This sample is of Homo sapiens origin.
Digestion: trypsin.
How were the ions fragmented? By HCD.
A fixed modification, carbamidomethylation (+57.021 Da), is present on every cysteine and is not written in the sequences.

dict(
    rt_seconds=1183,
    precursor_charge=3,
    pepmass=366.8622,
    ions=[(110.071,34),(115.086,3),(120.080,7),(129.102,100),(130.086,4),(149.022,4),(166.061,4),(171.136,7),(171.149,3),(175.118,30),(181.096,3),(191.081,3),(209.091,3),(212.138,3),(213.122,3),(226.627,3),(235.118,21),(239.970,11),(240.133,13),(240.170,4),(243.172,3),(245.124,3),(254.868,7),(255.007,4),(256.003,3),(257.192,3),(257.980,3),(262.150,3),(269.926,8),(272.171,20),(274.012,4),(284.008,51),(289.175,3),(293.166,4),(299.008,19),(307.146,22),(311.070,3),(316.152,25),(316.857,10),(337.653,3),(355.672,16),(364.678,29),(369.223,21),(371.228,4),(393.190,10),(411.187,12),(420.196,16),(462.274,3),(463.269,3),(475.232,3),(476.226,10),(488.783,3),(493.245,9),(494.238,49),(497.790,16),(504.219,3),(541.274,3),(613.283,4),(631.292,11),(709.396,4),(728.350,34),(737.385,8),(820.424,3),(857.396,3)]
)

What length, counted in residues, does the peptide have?
9 residues long.

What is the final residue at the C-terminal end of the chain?
Arginine, R.

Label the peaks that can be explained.
175.118 -> y1, 262.150 -> y2, 393.190 -> y3, 494.238 -> y4, 631.292 -> y5, 316.152 -> y5^2, 728.350 -> y6, 364.678 -> y6^2, 857.396 -> y7, 493.245 -> y8^2, 371.228 -> b3, 245.124 -> y2-NH3, 476.226 -> y4-H2O, 613.283 -> y5-H2O, 307.146 -> y5-H2O^2, 355.672 -> y6-H2O^2, 420.196 -> y7-H2O^2, 235.118 -> PH internal, 110.071 -> imm. H

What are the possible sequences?
LKEPHTMSR
ID confidence: secure
Alternatives: -

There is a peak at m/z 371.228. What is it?
The ion b3 gives the peak at m/z 371.228; it corresponds to the first 3 residues (LKE), charge 1+.

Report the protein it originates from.
Lysophospholipase D GDPD1 (GDPD1, Q8N9F7), residues 238 to 246.

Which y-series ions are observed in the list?
y1, y2, y3, y4, y5, y6, y7 and y8.

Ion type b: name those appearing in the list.
b3.